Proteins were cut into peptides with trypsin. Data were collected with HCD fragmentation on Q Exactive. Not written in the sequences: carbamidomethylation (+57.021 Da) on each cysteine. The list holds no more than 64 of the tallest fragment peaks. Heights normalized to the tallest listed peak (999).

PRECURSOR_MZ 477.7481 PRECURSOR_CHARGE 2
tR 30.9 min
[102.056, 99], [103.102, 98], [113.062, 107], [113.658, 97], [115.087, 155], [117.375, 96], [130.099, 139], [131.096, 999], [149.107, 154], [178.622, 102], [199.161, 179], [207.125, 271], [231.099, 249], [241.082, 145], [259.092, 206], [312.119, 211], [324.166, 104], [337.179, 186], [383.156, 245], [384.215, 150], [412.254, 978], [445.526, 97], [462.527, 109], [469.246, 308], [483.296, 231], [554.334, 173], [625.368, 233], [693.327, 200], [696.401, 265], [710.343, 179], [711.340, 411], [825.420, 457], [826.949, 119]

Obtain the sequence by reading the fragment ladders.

The precursor ion at m/z 477.7481 carries charge 2+, so its neutral mass is 953.482 Da.

y-ion series, C-terminus onward, starting at 19.018 (water plus a proton):
y(n) 412.254: +393.236 = a stretch of undetermined residues
y(n) 483.296: +71.042 = A
y(n) 554.334: +71.038 = A
y(n) 625.368: +71.034 = A
y(n) 696.401: +71.033 = A
Remainder from the last y ion to MH+: 258.09 = possibly E + E

These steps get as far as [258.09 Da]AAAA[393.236 Da], leaving the gaps open.

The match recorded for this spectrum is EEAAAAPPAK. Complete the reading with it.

258.09 = EE (calculated 258.085)
393.236 = PPAK (calculated 393.238)
Peptide mass: 953.482 Da (calculated).

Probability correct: 99%
Assignments: y4 (412.254), y5 (483.296), y6 (554.334), y7 (625.368), y8 (696.401), b2 (259.092), b2-H2O (241.082), b3-H2O (312.119), b4-H2O (383.156), a1 (102.056), a2 (231.099)